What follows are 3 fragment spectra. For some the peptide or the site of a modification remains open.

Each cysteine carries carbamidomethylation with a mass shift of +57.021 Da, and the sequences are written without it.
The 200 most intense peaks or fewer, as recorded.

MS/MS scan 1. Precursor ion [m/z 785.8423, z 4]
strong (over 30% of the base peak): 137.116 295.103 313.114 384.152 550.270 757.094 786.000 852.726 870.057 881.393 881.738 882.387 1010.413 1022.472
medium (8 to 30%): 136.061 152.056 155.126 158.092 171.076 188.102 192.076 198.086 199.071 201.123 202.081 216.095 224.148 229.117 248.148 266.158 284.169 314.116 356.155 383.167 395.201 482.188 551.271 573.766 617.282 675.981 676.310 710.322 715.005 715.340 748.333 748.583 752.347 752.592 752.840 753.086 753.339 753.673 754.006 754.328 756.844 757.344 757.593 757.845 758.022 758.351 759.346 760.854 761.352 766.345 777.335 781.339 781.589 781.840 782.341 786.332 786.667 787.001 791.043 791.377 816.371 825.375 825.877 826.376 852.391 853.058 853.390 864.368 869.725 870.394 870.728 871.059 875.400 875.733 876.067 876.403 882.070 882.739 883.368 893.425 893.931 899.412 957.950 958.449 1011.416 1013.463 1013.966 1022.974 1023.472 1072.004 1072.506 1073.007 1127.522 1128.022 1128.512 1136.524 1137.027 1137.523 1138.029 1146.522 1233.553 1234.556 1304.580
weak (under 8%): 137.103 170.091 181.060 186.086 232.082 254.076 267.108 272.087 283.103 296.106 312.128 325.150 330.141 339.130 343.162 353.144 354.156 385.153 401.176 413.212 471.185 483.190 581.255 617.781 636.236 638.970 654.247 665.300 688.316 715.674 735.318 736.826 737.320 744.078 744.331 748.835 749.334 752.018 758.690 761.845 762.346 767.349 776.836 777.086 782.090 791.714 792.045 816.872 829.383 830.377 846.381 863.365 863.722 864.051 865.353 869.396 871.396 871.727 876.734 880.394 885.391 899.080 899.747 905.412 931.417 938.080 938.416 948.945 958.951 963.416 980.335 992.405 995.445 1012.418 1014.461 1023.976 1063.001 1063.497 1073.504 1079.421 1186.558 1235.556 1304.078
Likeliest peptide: QSNASS[Phospho]DVEVEEK[Label:13C(6)15N(2)]ETSVSK[Label:13C(6)15N(2)]EDTDHEEK[Label:13C(6)15N(2)]
Est. probability: 55%
Next best: QSNAS[Phospho]SDVEVEEK[Label:13C(6)15N(2)]ETSVSK[Label:13C(6)15N(2)]EDTDHEEK[Label:13C(6)15N(2)] (confidence 40%)
The doubt is over which residue is modified.
Peak assignments (first sequence): 155.126 is y1+; 284.169 is y2+; 413.212 is y3+; 550.270 is y4+; 665.300 is y5+; 766.345 is y6+; 1010.413 is y8+; 1146.522 is y9+; 573.766 is y9++; 1233.553 is y10+; 617.282 is y10++; 710.322 is y12++; 760.854 is y13++; 825.375 is y14++; 893.425 is y15++; 957.950 is y16++; 638.970 is y16+++; 1022.472 is y17++; 1072.004 is y18++; 715.005 is y18+++; 1136.524 is y19++; 758.022 is y19+++; 791.043 is y20+++; 829.383 is y21+++; 216.095 is b2+; 330.141 is b3+; 401.176 is b4+; 864.368 is b23+++; 137.116 is y1-H2O+; 266.158 is y2-H2O+; 395.201 is y3-H2O+; 748.333 is y6-H2O+; 863.365 is y7-H2O+; 992.405 is y8-H2O+; 752.347 is y13-NH3++; 816.371 is y14-H2O++; 1013.463 is y17-H2O++; 1063.001 is y18-H2O++; 1127.522 is y19-H2O++; 198.086 is b2-H2O+; 199.071 is b2-NH3+; 312.128 is b3-H2O+; 313.114 is b3-NH3+; 383.167 is b4-H2O+; 384.152 is b4-NH3+; 471.185 is b5-NH3+; 980.335 is b9-H2O+; 761.845 is b14-H3PO4++; 905.412 is b17-H3PO4++; 188.102 is a2+; 781.339 is prec-H2O++++; 781.589 is prec-NH3++++; 158.092 is internal NA-CO; 186.086 is internal NA; 201.123 is internal VE-CO; 202.081 is internal SN; 224.148 is internal SK[Label:13C(6)15N(2)]; 229.117 is internal VE; 267.108 is internal HE; 483.190 is internal TDHE; 314.116 is b3-NH3+ isotope; 385.153 is b4-NH3+ isotope; 551.271 is y4+ isotope; 617.781 is y10++ isotope; 715.340 is y18+++ isotope; 715.674 is y18+++ 2nd isotope; 749.334 is y6-H2O+ isotope; 752.840 is y13-NH3++ isotope; 758.351 is y19+++ isotope; 758.690 is y19+++ 2nd isotope; 761.352 is y13++ isotope; 762.346 is b14-H3PO4++ isotope; 767.349 is y6+ isotope; 781.840 is prec-NH3++++ isotope; 782.090 is prec-NH3++++ 2nd isotope; 782.341 is prec-NH3++++ 3rd isotope; 791.377 is y20+++ isotope; 791.714 is y20+++ 2nd isotope; 792.045 is y20+++ 3rd isotope; 816.872 is y14-H2O++ isotope; 825.877 is y14++ isotope; 826.376 is y14++ 2nd isotope; 893.931 is y15++ isotope; 958.449 is y16++ isotope; 958.951 is y16++ 2nd isotope; 1011.416 is y8+ isotope; 1012.418 is y8+ 2nd isotope; 1013.966 is y17-H2O++ isotope; 1014.461 is y17-H2O++ 2nd isotope; 1022.974 is y17++ isotope; 1023.472 is y17++ 2nd isotope; 1023.976 is y17++ 3rd isotope; 1063.497 is y18-H2O++ isotope; 1072.506 is y18++ isotope; 1073.007 is y18++ 2nd isotope; 1073.504 is y18++ 3rd isotope; 1128.022 is y19-H2O++ isotope; 1128.512 is y19-H2O++ 2nd isotope; 1137.027 is y19++ isotope; 1137.523 is y19++ 2nd isotope; 1138.029 is y19++ 3rd isotope; 1234.556 is y10+ isotope; 1235.556 is y10+ 2nd isotope

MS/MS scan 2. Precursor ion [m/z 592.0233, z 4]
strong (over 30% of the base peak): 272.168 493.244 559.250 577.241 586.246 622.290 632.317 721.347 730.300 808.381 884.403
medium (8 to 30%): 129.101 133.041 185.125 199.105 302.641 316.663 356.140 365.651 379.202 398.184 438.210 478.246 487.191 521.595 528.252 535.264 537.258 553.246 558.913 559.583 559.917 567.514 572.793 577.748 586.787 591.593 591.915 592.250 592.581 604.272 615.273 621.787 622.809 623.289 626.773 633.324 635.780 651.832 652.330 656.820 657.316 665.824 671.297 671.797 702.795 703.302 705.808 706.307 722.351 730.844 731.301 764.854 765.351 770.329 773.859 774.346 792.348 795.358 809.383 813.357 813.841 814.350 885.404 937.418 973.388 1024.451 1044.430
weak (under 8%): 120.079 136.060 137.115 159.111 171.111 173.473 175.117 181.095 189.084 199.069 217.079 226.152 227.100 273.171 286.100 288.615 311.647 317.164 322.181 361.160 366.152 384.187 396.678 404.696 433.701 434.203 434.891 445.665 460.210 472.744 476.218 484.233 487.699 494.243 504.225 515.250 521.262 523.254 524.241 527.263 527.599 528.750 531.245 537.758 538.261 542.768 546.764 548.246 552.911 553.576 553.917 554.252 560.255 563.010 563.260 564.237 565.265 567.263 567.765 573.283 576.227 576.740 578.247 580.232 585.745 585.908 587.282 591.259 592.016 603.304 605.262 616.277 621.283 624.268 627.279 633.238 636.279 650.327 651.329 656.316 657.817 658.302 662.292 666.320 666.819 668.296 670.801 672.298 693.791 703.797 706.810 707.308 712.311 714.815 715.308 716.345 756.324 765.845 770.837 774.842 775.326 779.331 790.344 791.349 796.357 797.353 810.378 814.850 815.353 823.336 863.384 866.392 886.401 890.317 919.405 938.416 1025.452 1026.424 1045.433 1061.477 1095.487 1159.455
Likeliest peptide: R[Label:13C(6)15N(4)]NS[Phospho]R[Label:13C(6)15N(4)]TEEPTVASESVENGHR[Label:13C(6)15N(4)]
Est. probability: 65%
Next best: R[Label:13C(6)15N(4)]NSR[Label:13C(6)15N(4)]T[Phospho]EEPTVASESVENGHR[Label:13C(6)15N(4)] (confidence 30%)
The doubt is over which residue is modified.
Peak assignments (first sequence): 185.125 is y1+; 322.181 is y2+; 379.202 is y3+; 493.244 is y4+; 622.290 is y5+; 311.647 is y5++; 721.347 is y6+; 808.381 is y7+; 404.696 is y7++; 937.418 is y8+; 1024.451 is y9+; 1095.487 is y10+; 548.246 is y10++; 715.308 is b5+; 973.388 is b7+; 487.191 is b7++; 586.246 is b9++; 635.780 is b10++; 671.297 is b11++; 714.815 is b12++; 779.331 is b13++; 476.218 is y4-NH3+; 604.272 is y5-H2O+; 605.262 is y5-NH3+; 302.641 is y5-H2O++; 919.405 is y8-H2O+; 460.210 is y8-H2O++; 504.225 is y9-NH3++; 438.210 is b7-H3PO4++; 537.258 is b9-H3PO4++; 577.241 is b9-H2O++; 586.787 is b10-H3PO4++; 626.773 is b10-H2O++; 662.292 is b11-H2O++; 665.824 is b12-H3PO4++; 705.808 is b12-H2O++; 706.307 is b12-NH3++; 770.329 is b13-H2O++; 773.859 is b14-H3PO4++; 813.841 is b14-H2O++; 863.384 is b15-H2O++; 567.514 is prec-H3PO4++++; 592.016 is prec++++; 356.140 is internal EEP; 487.699 is b7++ isotope; 494.243 is y4+ isotope; 537.758 is b9-H3PO4++ isotope; 538.261 is b9-H3PO4++ 2nd isotope; 567.765 is prec-H3PO4++++ isotope; 577.748 is b9-H2O++ isotope; 578.247 is b9-H2O++ 2nd isotope; 587.282 is b10-H3PO4++ isotope; 623.289 is y5+ isotope; 627.279 is b10-H2O++ isotope; 636.279 is b10++ isotope; 666.320 is b12-H3PO4++ isotope; 666.819 is b12-H3PO4++ 2nd isotope; 671.797 is b11++ isotope; 672.298 is b11++ 2nd isotope; 706.810 is b12-NH3++ isotope; 707.308 is b12-NH3++ 2nd isotope; 722.351 is y6+ isotope; 770.837 is b13-H2O++ isotope; 809.383 is y7+ isotope; 810.378 is y7+ 2nd isotope; 814.350 is b14-H2O++ isotope; 814.850 is b14-H2O++ 2nd isotope; 815.353 is b14-H2O++ 3rd isotope; 938.416 is y8+ isotope; 1025.452 is y9+ isotope

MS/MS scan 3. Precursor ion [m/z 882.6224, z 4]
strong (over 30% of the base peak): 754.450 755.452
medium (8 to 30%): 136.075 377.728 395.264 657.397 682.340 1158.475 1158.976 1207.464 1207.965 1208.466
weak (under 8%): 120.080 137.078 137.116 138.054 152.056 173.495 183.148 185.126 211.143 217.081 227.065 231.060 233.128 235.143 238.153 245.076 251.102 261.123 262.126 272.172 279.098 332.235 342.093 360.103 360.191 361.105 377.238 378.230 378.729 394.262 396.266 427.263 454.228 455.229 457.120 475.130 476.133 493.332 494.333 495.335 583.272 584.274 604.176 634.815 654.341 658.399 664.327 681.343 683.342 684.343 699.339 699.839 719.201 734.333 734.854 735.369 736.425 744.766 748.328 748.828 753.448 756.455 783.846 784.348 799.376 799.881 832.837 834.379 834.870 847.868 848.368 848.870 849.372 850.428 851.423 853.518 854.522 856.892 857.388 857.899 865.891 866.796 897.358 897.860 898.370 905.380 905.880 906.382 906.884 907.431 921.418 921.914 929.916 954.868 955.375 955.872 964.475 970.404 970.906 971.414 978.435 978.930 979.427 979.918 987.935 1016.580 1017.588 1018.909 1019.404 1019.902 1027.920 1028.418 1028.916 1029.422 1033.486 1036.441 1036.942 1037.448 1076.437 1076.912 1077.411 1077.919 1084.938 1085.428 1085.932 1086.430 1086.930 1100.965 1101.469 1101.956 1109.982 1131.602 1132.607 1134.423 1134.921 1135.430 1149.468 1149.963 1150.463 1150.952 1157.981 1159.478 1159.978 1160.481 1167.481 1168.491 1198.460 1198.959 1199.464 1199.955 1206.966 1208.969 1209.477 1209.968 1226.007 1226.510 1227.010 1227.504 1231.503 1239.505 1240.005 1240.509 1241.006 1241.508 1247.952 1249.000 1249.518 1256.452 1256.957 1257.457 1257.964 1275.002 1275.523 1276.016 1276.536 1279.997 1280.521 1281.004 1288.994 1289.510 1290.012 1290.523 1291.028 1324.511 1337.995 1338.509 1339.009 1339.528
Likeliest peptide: AR[Label:13C(6)15N(4)]TDEVPAGGS[Phospho]R[Label:13C(6)15N(4)]S[Phospho]EAEDEDDEDYVPYVPLR[Label:13C(6)15N(4)]
Est. probability: 99%
Formula: C122[13C]18H215N27[15N]12O62P2
Share of listed intensity explained: 75%
Peak assignments: 185.126 is y1+; 395.264 is y3+; 494.333 is y4+; 657.397 is y5+; 754.450 is y6+; 377.728 is y6++; 853.518 is y7+; 427.263 is y7++; 1016.580 is y8+; 1131.602 is y9+; 1339.528 is y22++; 238.153 is b2+; 454.228 is b4+; 583.272 is b5+; 682.340 is b6+; 850.428 is b8+; 964.475 is b10+; 832.837 is b15++; 897.358 is b16++; 954.868 is b17++; 1076.912 is b19++; 1134.423 is b20++; 1256.452 is b22++; 1337.995 is b23++; 664.327 is b6-H2O+; 1033.486 is b11-H3PO4+; 748.328 is b14-H3PO4++; 783.846 is b15-H3PO4++; 848.368 is b16-H3PO4++; 905.880 is b17-H3PO4++; 970.404 is b18-H3PO4++; 1027.920 is b19-H3PO4++; 1085.428 is b20-H3PO4++; 1207.464 is b22-H3PO4++; 1288.994 is b23-H3PO4++; 654.341 is a6+; 183.148 is internal PL-CO; 211.143 is internal PL; 217.081 is internal TD; 227.065 is internal DE-H2O; 231.060 is internal DD; 233.128 is internal PY-CO; 245.076 is internal DE; 251.102 is internal DY-CO; 261.123 is internal PY; 279.098 is internal DY; 342.093 is internal DED-H2O; 360.103 is internal DED; 360.191 is internal YVP; 475.130 is internal DEDD; 136.075 is Y immonium; 137.078 is Y immonium isotope; 262.126 is internal PY isotope; 361.105 is internal DED isotope; 378.230 is y6++ isotope; 378.729 is y6++ 2nd isotope; 396.266 is y3+ isotope; 455.229 is b4+ isotope; 476.133 is internal DEDD isotope; 495.335 is y4+ isotope; 584.274 is b5+ isotope; 658.399 is y5+ isotope; 683.342 is b6+ isotope; 684.343 is b6+ 2nd isotope; 748.828 is b14-H3PO4++ isotope; 755.452 is y6+ isotope; 756.455 is y6+ 2nd isotope; 784.348 is b15-H3PO4++ isotope; 848.870 is b16-H3PO4++ isotope; 849.372 is b16-H3PO4++ 2nd isotope; 851.423 is b8+ isotope; 854.522 is y7+ isotope; 897.860 is b16++ isotope; 898.370 is b16++ 2nd isotope; 906.382 is b17-H3PO4++ isotope; 906.884 is b17-H3PO4++ 2nd isotope; 955.375 is b17++ isotope; 955.872 is b17++ 2nd isotope; 970.906 is b18-H3PO4++ isotope; 971.414 is b18-H3PO4++ 2nd isotope; 1017.588 is y8+ isotope; 1028.418 is b19-H3PO4++ isotope; 1028.916 is b19-H3PO4++ 2nd isotope; 1029.422 is b19-H3PO4++ 3rd isotope; 1077.411 is b19++ isotope; 1077.919 is b19++ 2nd isotope; 1085.932 is b20-H3PO4++ isotope; 1086.430 is b20-H3PO4++ 2nd isotope; 1086.930 is b20-H3PO4++ 3rd isotope; 1132.607 is y9+ isotope; 1134.921 is b20++ isotope; 1135.430 is b20++ 2nd isotope; 1207.965 is b22-H3PO4++ isotope; 1208.466 is b22-H3PO4++ 2nd isotope; 1208.969 is b22-H3PO4++ 3rd isotope; 1256.957 is b22++ isotope; 1257.457 is b22++ 2nd isotope; 1257.964 is b22++ 3rd isotope; 1289.510 is b23-H3PO4++ isotope; 1290.012 is b23-H3PO4++ 2nd isotope; 1290.523 is b23-H3PO4++ 3rd isotope; 1338.509 is b23++ isotope; 1339.009 is b23++ 2nd isotope

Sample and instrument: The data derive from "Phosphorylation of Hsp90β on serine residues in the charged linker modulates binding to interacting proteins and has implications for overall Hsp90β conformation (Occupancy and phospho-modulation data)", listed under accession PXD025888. The analysed material came from Homo sapiens. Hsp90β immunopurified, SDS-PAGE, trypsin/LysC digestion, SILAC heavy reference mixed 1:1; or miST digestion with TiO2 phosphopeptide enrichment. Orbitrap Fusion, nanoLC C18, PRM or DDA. Instrument of acquisition: Orbitrap Fusion.